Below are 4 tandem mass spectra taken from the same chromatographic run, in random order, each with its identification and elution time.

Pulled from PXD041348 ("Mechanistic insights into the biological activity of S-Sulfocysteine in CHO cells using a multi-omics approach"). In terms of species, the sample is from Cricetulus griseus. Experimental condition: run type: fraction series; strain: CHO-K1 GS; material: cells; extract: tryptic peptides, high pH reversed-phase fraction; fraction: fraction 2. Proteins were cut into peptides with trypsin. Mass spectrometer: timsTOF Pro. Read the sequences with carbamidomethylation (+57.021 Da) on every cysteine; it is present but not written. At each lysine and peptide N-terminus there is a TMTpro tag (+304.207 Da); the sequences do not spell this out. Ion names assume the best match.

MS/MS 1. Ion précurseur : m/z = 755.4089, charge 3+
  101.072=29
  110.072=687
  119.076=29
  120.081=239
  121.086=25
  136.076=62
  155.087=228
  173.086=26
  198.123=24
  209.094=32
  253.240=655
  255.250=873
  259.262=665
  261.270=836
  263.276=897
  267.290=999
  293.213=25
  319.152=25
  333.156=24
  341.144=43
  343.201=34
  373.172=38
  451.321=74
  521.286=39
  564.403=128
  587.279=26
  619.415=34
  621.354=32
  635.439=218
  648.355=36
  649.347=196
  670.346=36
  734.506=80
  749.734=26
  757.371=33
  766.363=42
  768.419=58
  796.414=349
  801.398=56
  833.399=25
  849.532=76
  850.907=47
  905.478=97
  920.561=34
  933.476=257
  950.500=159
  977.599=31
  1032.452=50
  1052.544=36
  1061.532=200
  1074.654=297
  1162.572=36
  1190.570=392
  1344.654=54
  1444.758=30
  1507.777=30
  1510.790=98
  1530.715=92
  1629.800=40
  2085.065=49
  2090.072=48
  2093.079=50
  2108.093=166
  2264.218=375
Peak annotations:
451.32 → y_1 +K
564.40 → y_2 +L
635.44 → y_3 +A
734.51 → y_4 +V
849.53 → y_5 +D
920.56 → y_6 +A
977.60 → y_7 +G
1074.65 → y_8 +P
521.29 → b_2 +DT
649.35 → b_3 +Q
796.41 → b_4 +F
933.48 → b_5 +H
1061.53 → b_6 +Q
1190.57 → b_7 +E
1344.65 → b_9 +PG
1530.72 → b_11 +AD
1629.80 → b_12 +V
850.91 → b_13^2 +A
587.28 → b_7-NH3^2
621.35 → a_3
768.42 → a_4
905.48 → a_5
1162.57 → a_7
749.73 → parent-NH3^3
2264.22 → parent
341.14 → int. PGAD
101.07 → Imm-Q
110.07 → Imm-H
120.08 → Imm-F
121.09 → Imm-F iso1
Sequence: DTQFHQEPGADVALK - 0.99
Elution time: 87.1 minutes

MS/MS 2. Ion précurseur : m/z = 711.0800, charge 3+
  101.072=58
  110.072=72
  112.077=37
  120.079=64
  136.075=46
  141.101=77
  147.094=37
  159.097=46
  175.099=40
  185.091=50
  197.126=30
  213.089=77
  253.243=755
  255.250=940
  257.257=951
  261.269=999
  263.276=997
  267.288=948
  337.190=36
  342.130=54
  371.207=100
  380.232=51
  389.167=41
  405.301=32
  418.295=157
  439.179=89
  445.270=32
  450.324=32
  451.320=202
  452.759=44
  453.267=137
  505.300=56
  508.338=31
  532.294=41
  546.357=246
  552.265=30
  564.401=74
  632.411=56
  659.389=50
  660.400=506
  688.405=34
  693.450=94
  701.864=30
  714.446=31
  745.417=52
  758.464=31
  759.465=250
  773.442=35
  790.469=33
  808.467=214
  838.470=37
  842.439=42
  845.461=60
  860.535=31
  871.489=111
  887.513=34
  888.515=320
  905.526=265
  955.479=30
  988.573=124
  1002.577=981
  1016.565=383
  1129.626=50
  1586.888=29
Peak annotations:
451.32 → y_1 +K
564.40 → y_2 +I
693.45 → y_3 +E
808.47 → y_4 +D
905.53 → y_5 +P
453.27 → y_5^2
1002.58 → y_6 +P
418.30 → b_1 +L
546.36 → b_2 +Q
660.40 → b_3 +N
759.47 → b_4 +V
888.52 → b_5 +E
1016.57 → b_6 +Q
790.47 → y_4-H2O
887.51 → y_5-H2O
871.49 → b_5-NH3
632.41 → a_3
988.57 → a_6
342.13 → int. PDE
439.18 → int. PPDE
552.27 → int. PPDEI
101.07 → Imm-Q
Sequence: LQNVEQLPPDEIK - 0.99
Elution time: 115.9 minutes

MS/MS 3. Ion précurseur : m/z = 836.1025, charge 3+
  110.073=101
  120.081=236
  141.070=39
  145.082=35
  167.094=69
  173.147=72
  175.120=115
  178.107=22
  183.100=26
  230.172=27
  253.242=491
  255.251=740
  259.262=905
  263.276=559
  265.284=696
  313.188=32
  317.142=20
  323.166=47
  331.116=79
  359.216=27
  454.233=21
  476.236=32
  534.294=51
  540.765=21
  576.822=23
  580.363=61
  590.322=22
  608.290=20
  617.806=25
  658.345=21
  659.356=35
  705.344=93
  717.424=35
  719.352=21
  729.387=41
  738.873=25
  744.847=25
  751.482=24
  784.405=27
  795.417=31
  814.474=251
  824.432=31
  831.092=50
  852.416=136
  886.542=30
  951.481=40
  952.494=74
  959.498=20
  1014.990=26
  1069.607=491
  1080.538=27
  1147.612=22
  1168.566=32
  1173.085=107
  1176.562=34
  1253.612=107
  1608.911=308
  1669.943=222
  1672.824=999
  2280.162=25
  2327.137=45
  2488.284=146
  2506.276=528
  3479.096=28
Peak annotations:
580.36 → y_2 +EK
717.42 → y_3 +H
359.22 → y_3^2
814.47 → y_4 +P
1069.61 → y_7 +PSA
658.35 → y_16^3
534.29 → b_2 +ND
705.34 → b_4 +GN
852.42 → b_5 +F
951.48 → b_6 +V
1080.54 → b_7 +E
590.32 → y_8-H2O^2
2506.28 → parent
110.07 → Imm-H
120.08 → Imm-F
Sequence: NDGNFVEATGQPSAPHEK - 0.99
Elution time: 74.7 minutes

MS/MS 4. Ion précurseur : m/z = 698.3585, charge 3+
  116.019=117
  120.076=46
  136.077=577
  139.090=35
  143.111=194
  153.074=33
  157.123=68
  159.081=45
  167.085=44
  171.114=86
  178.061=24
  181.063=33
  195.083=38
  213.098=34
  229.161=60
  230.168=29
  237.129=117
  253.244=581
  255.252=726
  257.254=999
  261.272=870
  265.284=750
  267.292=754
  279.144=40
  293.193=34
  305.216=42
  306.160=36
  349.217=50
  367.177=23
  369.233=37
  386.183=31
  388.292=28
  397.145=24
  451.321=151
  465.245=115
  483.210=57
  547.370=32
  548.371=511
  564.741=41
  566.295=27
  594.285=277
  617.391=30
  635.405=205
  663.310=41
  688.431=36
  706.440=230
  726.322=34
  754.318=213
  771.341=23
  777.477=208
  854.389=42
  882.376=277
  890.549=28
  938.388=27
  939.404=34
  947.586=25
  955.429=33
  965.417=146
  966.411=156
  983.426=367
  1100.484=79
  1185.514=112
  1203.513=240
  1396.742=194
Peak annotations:
451.32 → y_1 +K
548.37 → y_2 +P
635.41 → y_3 +S
706.44 → y_4 +A
777.48 → y_5 +A
947.59 → y_7 +GI
465.25 → b_1 +C
594.29 → b_2 +E
754.32 → b_3 +C
882.38 → b_4 +Q
983.43 → b_5 +T
1203.51 → b_7 +YG
617.39 → y_3-H2O
688.43 → y_4-H2O
965.42 → b_5-H2O
966.41 → b_5-NH3
1185.51 → b_7-H2O
566.30 → a_2
726.32 → a_3
955.43 → a_5
136.08 → Imm-Y
305.22 → intact tag
Sequence: CECQTYGIAASPK - 0.99
Elution time: 82.1 minutes